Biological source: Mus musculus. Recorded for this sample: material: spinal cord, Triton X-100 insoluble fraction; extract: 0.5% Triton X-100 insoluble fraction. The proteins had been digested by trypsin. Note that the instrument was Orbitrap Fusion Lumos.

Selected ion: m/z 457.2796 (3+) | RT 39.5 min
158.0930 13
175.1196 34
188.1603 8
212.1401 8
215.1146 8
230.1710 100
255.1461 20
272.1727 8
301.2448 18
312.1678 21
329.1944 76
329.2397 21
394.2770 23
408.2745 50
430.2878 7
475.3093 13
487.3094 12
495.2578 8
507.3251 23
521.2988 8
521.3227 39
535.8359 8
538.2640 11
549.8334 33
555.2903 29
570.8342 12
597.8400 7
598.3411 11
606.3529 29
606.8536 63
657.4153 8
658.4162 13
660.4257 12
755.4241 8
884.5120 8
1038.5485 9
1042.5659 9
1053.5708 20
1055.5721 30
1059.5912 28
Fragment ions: 158.0930 (y1-NH3+), 175.1196 (y1+), 230.1710 (intact tag), 255.1461 (y2-NH3+), 272.1727 (y2+), 301.2448 (a1+), 312.1678 (y3-NH3+), 329.1944 (y3+), 329.2397 (b1+), 408.2745 (b3++), 430.2878 (a2+), 487.3094 (int(EK[TMT6plex])), 521.2988 (y7++), 521.3227 (b5++), 538.2640 (y5-NH3+), 549.8334 (b6++), 555.2903 (y5+)
Candidate peptides:
- [TMT6plex]-VEK[TMT6plex]PEGPR (99%)
Mass error: +2.8 ppm; Share of listed intensity explained: 58%; Bonds covered: 5 of 7; Taxon: Mus musculus; Order not shown by the fragments: E2-K3, P4-E5